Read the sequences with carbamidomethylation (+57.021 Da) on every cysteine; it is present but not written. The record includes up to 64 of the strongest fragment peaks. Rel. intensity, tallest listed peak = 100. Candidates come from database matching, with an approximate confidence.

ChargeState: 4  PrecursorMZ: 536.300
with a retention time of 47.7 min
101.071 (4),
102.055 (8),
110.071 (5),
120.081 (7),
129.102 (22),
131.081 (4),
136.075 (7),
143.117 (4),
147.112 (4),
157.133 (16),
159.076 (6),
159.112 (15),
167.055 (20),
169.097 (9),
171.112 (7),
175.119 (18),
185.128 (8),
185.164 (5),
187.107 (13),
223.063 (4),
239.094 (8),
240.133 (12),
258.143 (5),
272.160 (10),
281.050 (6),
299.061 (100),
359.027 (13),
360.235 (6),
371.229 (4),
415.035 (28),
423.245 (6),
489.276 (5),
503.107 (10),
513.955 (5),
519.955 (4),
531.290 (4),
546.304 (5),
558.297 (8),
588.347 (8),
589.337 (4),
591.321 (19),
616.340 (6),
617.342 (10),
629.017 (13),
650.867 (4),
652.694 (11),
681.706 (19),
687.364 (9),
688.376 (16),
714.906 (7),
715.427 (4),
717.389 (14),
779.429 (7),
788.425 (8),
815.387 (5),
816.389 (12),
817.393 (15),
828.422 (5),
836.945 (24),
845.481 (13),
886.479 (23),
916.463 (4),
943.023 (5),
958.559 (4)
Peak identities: 102.055: imm. E, 131.081: SA-CO internal, 157.133: AI-CO internal, 159.076: SA internal, 159.112: a2, 169.097: b2-H2O, 175.119: y1, 185.128: AI internal, 187.107: b2, 240.133: b3-H2O, 258.143: b3, 272.160: SAI internal, 360.235: y3, 371.229: b4, 423.245: y7++, 489.276: y4, 519.955: y13+++, 558.297: y14+++, 588.347: y5, 591.321: y15+++, 629.017: y16+++, 650.867: y11++, 652.694: y17+++, 681.706: y18+++, 714.906: y12++, 717.389: y6, 779.429: y13++, 828.422: y14-NH3++, 836.945: y14++, 845.481: y7, 886.479: y15++, 943.023: y16++, 958.559: y8
Candidate: VSAIVDEKENVIKEVEGKR [0.99]
Mods: none | Bond coverage: 15 of 18 | Organism: Homo sapiens

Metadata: This one is from Homo sapiens. Sample conditions: material: ejaculated spermatozoa. The digesting enzyme was trypsin. Fragmented using HCD.